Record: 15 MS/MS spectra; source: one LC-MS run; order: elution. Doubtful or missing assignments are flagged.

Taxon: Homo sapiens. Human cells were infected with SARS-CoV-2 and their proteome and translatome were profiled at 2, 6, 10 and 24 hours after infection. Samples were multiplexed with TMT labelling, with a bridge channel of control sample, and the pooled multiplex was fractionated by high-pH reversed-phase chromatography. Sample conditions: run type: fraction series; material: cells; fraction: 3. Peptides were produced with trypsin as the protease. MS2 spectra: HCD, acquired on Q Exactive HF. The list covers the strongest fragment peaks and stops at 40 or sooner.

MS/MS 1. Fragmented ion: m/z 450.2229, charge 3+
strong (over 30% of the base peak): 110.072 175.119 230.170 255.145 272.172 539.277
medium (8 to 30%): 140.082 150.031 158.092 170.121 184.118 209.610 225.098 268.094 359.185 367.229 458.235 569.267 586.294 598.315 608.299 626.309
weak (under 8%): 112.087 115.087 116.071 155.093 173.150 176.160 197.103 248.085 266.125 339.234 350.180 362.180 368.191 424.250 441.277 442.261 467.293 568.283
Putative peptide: [TMT6plex]-DSGHPGHAEGR
Match confidence: 90%
Other contenders: none
Peak labels: {"110.072": "imm(H)", "112.087": "imm(R-NH3)", "158.092": "y1-NH3", "175.119": "y1", "230.170": "intact tag", "266.125": "int GHA", "362.180": "b5++", "598.315": "a4", "608.299": "b4-H2O", "626.309": "b4"}

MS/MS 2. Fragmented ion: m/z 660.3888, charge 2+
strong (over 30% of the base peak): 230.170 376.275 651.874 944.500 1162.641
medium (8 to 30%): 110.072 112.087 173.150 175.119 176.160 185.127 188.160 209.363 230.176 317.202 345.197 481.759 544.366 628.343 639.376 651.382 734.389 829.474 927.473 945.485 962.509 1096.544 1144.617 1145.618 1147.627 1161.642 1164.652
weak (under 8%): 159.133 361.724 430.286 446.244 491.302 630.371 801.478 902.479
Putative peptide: [TMT6plex]-SIRNEDK[TMT6plex]
Match confidence: 90%
Other contenders: [TMT6plex]-SLRDQDK[TMT6plex] (5%)
Another sequence also explains some of the peaks.
Peak labels for the leading candidate: {"112.087": "imm(R-NH3)", "230.170": "intact tag", "317.202": "b1", "376.275": "y1", "430.286": "b2", "491.302": "y2", "651.382": "parent-H2O++", "651.874": "parent-NH3++", "734.389": "y4", "801.478": "a5", "829.474": "b5", "927.473": "b6-NH3", "944.500": "b6"}

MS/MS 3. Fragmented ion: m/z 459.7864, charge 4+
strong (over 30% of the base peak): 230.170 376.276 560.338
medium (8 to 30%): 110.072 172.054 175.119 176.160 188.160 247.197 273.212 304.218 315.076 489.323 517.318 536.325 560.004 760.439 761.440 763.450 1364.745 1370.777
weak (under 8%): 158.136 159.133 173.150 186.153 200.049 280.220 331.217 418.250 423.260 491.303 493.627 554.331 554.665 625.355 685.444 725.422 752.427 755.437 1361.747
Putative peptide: [TMT6plex]-K[TMT6plex]EEEEK[TMT6plex]K[TMT6plex]
Match confidence: 55%
Other contenders: [TMT6plex]-EK[TMT6plex]EK[TMT6plex]EEK[TMT6plex] (10%); [TMT6plex]-EK[TMT6plex]EEK[TMT6plex]EK[TMT6plex] (10%); [TMT6plex]-K[TMT6plex]EEK[TMT6plex]EEK[TMT6plex] (10%)
Another sequence also explains some of the peaks.
Peak labels for the leading candidate: {"230.170": "intact tag", "331.217": "y4+++", "376.276": "y1", "423.260": "b3++", "625.355": "y6++"}

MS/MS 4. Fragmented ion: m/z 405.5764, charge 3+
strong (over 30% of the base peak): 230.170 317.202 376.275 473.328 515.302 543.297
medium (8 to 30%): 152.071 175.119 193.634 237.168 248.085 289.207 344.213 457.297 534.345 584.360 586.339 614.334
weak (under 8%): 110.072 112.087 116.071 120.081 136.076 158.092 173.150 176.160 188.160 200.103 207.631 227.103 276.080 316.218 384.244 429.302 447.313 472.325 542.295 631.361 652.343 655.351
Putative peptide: [TMT6plex]-SPEAQPK[TMT6plex]
Match confidence: 98%
Other contenders: none
Peak labels: {"200.103": "int AQ", "227.103": "int PE", "230.170": "intact tag", "237.168": "y2++", "289.207": "a1", "317.202": "b1", "376.275": "y1", "473.328": "y2", "515.302": "a3", "543.297": "b3", "584.360": "y3-NH3", "586.339": "a4", "614.334": "b4"}

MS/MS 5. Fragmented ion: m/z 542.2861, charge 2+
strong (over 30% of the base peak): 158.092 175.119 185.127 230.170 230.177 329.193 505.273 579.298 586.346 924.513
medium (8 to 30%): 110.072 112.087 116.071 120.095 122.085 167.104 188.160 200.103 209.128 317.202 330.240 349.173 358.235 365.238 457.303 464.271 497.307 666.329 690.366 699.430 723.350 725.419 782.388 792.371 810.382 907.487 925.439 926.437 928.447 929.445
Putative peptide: [TMT6plex]-SFDSGSVR
Match confidence: 99%
Other contenders: none
Peak labels: {"112.087": "imm(R-NH3)", "158.092": "y1-NH3", "175.119": "y1", "230.170": "intact tag", "317.202": "b1", "464.271": "b2", "505.273": "y5", "579.298": "b3", "666.329": "b4", "723.350": "b5", "782.388": "a6", "792.371": "b6-H2O", "810.382": "b6"}

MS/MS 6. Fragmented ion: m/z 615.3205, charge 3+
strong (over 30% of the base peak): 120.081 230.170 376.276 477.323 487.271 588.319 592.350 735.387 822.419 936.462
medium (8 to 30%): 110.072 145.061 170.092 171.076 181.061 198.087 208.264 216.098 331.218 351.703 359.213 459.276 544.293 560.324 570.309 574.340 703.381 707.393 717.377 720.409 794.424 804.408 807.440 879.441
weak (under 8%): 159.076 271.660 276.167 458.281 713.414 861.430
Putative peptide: [TMT6plex]-EQTFSGGTSQDTK[TMT6plex]
Match confidence: 99%
Other contenders: none
Peak labels: {"120.081": "imm(F)", "145.061": "int SG", "159.076": "int GT", "198.087": "int SQ-H2O", "216.098": "int SQ", "230.170": "intact tag", "331.218": "a1", "351.703": "y4-H2O++", "359.213": "b1", "376.276": "y1", "459.276": "a2", "477.323": "y2", "487.271": "b2", "560.324": "a3", "570.309": "b3-H2O", "574.340": "y3-H2O", "588.319": "b3", "592.350": "y3", "703.381": "y4-NH3", "707.393": "a4", "717.377": "b4-H2O", "720.409": "y4", "735.387": "b4", "794.424": "a5", "804.408": "b5-H2O", "807.440": "y5", "822.419": "b5", "861.430": "b6-H2O", "879.441": "b6", "936.462": "b7"}

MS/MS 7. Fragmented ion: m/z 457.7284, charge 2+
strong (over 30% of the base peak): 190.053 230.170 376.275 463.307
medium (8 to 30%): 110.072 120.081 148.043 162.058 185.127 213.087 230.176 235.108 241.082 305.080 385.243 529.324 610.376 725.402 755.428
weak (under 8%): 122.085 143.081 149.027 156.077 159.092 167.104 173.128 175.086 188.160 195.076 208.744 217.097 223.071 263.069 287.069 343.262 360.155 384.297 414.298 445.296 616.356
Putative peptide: [Acetyl]-M[Oxidation]PRAEPR
Match confidence: 60%
Other contenders: none
Peak labels: {"162.058": "a1", "190.053": "b1", "725.402": "y6"}

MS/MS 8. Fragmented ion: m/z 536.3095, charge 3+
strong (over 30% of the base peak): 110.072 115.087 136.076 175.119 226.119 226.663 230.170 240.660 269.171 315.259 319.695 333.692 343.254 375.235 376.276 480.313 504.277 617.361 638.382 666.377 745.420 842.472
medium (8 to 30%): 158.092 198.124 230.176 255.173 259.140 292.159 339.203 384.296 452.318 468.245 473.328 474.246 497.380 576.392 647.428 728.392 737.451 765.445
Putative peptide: [TMT6plex]-LHGEVPQIEVTR
Match confidence: 99%
Other contenders: none
Peak labels: {"110.072": "imm(H)", "158.092": "y1-NH3", "175.119": "y1", "198.124": "int PQ-CO", "226.119": "int PQ", "230.170": "intact tag", "240.660": "b2++", "259.140": "y2-NH3", "269.171": "b3++", "315.259": "a1", "333.692": "b4++", "339.203": "int PQI", "343.254": "b1", "375.235": "y3", "452.318": "a2", "468.245": "int PQIE", "480.313": "b2", "504.277": "y4", "617.361": "y5", "638.382": "a4", "666.377": "b4", "728.392": "y6-NH3", "737.451": "a5", "745.420": "y6", "765.445": "b5", "842.472": "y7"}

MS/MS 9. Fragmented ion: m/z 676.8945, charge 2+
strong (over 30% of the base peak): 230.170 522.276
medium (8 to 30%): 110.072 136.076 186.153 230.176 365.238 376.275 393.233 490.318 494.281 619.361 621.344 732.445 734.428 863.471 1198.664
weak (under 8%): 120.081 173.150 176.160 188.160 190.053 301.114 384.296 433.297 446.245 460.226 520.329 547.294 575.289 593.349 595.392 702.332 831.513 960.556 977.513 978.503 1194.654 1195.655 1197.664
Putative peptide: [TMT6plex]-YEVLENK[TMT6plex]
Match confidence: 99%
Other contenders: none
Peak labels: {"136.076": "imm(Y)", "230.170": "intact tag", "365.238": "a1", "376.275": "y1", "393.233": "b1", "490.318": "y2", "494.281": "a2", "522.276": "b2", "593.349": "a3", "619.361": "y3", "621.344": "b3", "732.445": "y4", "734.428": "b4", "831.513": "y5", "863.471": "b5", "960.556": "y6", "977.513": "b6"}

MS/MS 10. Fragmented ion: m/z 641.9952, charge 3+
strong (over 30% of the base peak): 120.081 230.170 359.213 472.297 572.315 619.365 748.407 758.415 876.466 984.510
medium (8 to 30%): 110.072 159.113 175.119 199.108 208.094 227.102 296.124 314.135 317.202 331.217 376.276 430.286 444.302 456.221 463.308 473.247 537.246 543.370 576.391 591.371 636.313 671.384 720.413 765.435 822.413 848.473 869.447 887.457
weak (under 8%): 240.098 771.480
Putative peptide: [TMT6plex]-EIFEQPESVVNTM[Oxidation]R
Match confidence: 99%
Other contenders: none
Peak labels: {"120.081": "imm(F)", "175.119": "y1", "199.108": "int PE-CO", "227.102": "int PE", "230.170": "intact tag", "296.124": "int PES-H2O", "314.135": "int PES", "331.217": "a1", "359.213": "b1", "444.302": "a2", "472.297": "b2", "473.247": "y4-CH4SO", "537.246": "y4", "572.315": "y5-CH4SO", "591.371": "a3", "619.365": "b3", "636.313": "y5", "671.384": "y6-CH4SO", "720.413": "a4", "748.407": "b4", "758.415": "y7-CH4SO", "822.413": "y7", "848.473": "a5", "876.466": "b5", "887.457": "y8-CH4SO", "984.510": "y9-CH4SO"}

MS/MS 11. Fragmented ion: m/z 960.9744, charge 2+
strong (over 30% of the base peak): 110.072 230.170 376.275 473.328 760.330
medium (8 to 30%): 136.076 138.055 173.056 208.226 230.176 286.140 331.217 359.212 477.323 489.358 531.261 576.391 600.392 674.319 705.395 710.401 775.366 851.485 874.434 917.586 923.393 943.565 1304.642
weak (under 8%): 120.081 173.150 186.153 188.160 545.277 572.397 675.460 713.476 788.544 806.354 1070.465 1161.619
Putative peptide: [TMT6plex]-EGDNDYFTC[Carbamidomethyl]ITK[TMT6plex]
Match confidence: 99%
Other contenders: none
Peak labels: {"120.081": "imm(F)", "136.076": "imm(Y)", "230.170": "intact tag", "331.217": "a1", "359.212": "b1", "376.275": "y1", "477.323": "y2", "531.261": "b3", "572.397": "y3-H2O", "760.330": "b5", "851.485": "y5", "923.393": "b6", "1070.465": "b7", "1161.619": "y7"}

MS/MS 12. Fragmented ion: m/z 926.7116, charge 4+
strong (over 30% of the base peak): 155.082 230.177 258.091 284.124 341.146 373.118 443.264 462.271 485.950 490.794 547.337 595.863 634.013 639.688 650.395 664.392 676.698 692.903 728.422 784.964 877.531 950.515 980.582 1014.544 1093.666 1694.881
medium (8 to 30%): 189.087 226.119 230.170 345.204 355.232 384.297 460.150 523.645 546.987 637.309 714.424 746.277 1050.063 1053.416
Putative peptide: [TMT6plex]-K[TMT6plex]YTELPHGAISEDQAVGPADIPC[Carbamidomethyl]DSTGQTST
Match confidence: 90%
Other contenders: none
Peak labels: {"155.082": "int GP", "189.087": "y2-H2O", "226.119": "int GPA", "230.170": "intact tag", "258.091": "int PC[Carbamidomethyl]", "284.124": "int PAD", "341.146": "int GPAD", "373.118": "int PC[Carbamidomethyl]D", "443.264": "b7+++", "460.150": "int PC[Carbamidomethyl]DS", "462.271": "b8+++", "485.950": "b9+++", "490.794": "b4++", "523.645": "b10+++", "547.337": "b5++", "595.863": "b6++", "634.013": "b13+++", "664.392": "b7++", "676.698": "b14+++", "692.903": "b8++", "728.422": "b9++", "784.964": "b10++", "950.515": "b13++", "980.582": "b4", "1014.544": "b14++", "1050.063": "b15++", "1053.416": "y10", "1093.666": "b5"}

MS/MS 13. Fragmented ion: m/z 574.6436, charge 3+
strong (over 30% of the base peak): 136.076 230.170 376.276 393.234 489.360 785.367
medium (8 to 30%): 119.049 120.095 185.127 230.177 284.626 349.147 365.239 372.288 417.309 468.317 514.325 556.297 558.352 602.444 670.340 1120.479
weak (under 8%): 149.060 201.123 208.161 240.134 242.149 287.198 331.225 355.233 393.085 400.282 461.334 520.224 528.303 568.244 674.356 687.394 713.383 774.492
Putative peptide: [TMT6plex]-YYNDYGDIIK[TMT6plex]
Match confidence: 99%
Other contenders: none
Peak labels: {"136.076": "imm(Y)", "230.170": "intact tag", "365.239": "a1", "376.276": "y1", "393.234": "b1", "489.360": "y2", "528.303": "a2", "556.297": "b2", "602.444": "y3", "670.340": "b3", "774.492": "y5", "785.367": "b4", "1120.479": "b7"}

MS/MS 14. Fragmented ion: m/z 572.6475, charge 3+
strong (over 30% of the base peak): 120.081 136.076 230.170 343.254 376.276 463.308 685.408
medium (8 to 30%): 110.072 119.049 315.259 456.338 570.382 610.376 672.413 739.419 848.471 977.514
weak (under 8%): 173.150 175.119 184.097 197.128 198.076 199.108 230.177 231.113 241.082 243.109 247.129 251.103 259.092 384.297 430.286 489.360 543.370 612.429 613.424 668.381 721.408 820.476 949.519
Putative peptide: [TMT6plex]-IINDYEEFSK[TMT6plex]
Match confidence: 99%
Other contenders: none
Peak labels: {"120.081": "imm(F)", "136.076": "imm(Y)", "230.170": "intact tag", "241.082": "int EE-H2O", "259.092": "int EE", "315.259": "a1", "343.254": "b1", "376.276": "y1", "456.338": "b2", "463.308": "y2", "570.382": "b3", "610.376": "y3", "668.381": "b4-NH3", "685.408": "b4", "721.408": "y4-H2O", "739.419": "y4", "820.476": "a5", "848.471": "b5", "949.519": "a6", "977.514": "b6"}

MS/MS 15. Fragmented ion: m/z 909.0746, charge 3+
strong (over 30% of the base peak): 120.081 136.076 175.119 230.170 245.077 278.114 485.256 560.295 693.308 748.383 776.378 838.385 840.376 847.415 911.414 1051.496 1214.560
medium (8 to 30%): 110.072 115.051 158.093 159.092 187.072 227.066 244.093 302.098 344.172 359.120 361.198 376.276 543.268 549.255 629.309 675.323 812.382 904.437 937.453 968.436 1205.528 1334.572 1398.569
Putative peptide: [TMT6plex]-GM[Oxidation]DSGFAGGEDEIYNVYDQAWR
Match confidence: 99%
Other contenders: none
Peak labels: {"115.051": "int GG", "120.081": "imm(F)", "136.076": "imm(Y)", "158.093": "y1-NH3", "159.092": "imm(W)", "175.119": "y1", "187.072": "int GE", "227.066": "int ED-H2O", "230.170": "intact tag", "244.093": "int DQ", "245.077": "int ED", "278.114": "int YN", "302.098": "int GED", "344.172": "y2-NH3", "359.120": "int GGED", "361.198": "y2", "485.256": "b3-CH4SO", "543.268": "y4-NH3", "549.255": "b3", "560.295": "y4", "629.309": "b5-CH4SO", "675.323": "y5", "693.308": "b5", "776.378": "b6-CH4SO", "812.382": "a6", "838.385": "y6", "840.376": "b6", "847.415": "b7-CH4SO", "904.437": "b8-CH4SO", "911.414": "b7", "937.453": "y7", "968.436": "b8", "1051.496": "y8", "1205.528": "b11-CH4SO", "1214.560": "y9", "1334.572": "b12-CH4SO", "1398.569": "b12"}